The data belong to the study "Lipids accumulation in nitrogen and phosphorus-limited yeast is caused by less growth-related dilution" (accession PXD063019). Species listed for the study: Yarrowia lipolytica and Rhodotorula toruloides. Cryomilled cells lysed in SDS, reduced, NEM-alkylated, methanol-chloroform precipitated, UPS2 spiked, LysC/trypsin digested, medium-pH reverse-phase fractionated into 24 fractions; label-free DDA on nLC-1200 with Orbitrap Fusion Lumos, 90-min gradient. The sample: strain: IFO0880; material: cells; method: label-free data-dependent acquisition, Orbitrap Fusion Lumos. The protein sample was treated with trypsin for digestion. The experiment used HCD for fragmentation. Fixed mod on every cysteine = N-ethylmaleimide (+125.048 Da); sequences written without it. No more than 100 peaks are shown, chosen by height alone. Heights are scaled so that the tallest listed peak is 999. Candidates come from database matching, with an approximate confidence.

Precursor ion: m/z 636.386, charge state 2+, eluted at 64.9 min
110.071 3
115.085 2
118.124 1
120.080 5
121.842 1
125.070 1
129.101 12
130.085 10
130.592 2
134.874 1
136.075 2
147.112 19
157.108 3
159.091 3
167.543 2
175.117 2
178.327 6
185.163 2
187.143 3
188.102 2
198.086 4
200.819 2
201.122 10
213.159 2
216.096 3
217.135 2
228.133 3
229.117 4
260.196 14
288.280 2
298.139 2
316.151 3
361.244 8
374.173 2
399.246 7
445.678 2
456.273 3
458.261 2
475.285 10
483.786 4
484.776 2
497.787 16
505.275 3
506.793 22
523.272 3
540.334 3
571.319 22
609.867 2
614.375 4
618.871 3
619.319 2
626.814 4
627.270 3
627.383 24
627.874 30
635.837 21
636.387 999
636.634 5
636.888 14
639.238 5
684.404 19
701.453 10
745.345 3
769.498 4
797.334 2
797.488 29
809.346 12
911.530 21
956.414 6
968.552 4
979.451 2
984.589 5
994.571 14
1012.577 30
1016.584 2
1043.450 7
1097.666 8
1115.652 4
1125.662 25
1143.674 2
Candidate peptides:
1. RVSLDLINTLK, probability 0.99
Mods: none | Elemental formula: C56H102N16O17 | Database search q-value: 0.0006 | Source protein: RNA helicase (FGENESH: predicted gene_2.433, A0A0K3C944) | Position in protein: 41-51 | Taxon: Rhodotorula toruloides | Stretches of unproven order: V2-D5
Peaks accounted for: 129.101 [y1-H2O+]; 130.085 [y1-NH3+]; 147.112 [y1+]; 188.102 [internal-NT-CO]; 198.086 [internal-NT-H2O]; 201.122 [internal-SL]; 216.096 [internal-NT]; 228.133 [internal-IN]; 260.196 [y2+]; 361.244 [y3+]; 399.246 [b7++]; 456.273 [b8++]; 458.261 [y4-NH3+]; 475.285 [y4+]; 497.787 [b9-H2O++]; 506.793 [b9++]; 571.319 [b5+]; 627.383 [precursor-H2O++]; 627.874 [precursor-NH3++]; 636.387 [precursor++]; 636.888 [precursor++ 13C]; 684.404 [b6+]; 701.453 [y6+]; 797.488 [b7+]; 911.530 [b8+]; 984.589 [a9+]; 994.571 [b9-H2O+]; 1012.577 [b9+]; 1097.666 [y10-H2O+]; 1115.652 [y10+]; 1125.662 [b10+]
Probably mixed in: DLSFGIDM[+15.9949]DSR (2+, m/z 636.28): 175.117 [y1+]; 229.117 [b2+]; 316.151 [b3+]; 639.238 [y5+]; 809.346 [y7+]; 956.414 [y8+]; 1043.450 [y9+]